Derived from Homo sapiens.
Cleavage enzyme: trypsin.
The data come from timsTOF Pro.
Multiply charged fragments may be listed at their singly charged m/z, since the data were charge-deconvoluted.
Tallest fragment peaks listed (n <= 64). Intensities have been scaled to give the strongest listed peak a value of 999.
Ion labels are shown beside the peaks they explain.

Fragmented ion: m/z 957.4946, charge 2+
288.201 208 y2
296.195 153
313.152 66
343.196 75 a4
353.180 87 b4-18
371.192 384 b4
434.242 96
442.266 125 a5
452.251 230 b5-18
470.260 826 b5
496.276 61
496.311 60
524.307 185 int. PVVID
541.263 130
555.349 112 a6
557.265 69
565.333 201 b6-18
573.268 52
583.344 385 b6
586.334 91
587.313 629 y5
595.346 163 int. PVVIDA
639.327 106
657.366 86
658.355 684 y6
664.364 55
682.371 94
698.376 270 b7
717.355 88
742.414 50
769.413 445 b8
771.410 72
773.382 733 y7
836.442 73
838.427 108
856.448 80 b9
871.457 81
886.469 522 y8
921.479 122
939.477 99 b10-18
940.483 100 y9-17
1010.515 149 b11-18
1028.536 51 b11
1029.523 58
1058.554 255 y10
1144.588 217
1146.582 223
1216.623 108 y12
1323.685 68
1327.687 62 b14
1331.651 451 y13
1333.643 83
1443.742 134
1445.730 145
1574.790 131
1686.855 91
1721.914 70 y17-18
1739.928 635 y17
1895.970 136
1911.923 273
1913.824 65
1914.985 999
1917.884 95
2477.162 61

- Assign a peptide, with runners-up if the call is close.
  SSPVVIDASTAIDAPSN[Deamidated]LR 98%

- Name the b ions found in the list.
  b4, b5, b6, b7, b8, b9, b11 and b14.

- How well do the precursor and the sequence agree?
  The calculated m/z equals 957.4944; accordingly, the error equals +0.2 ppm.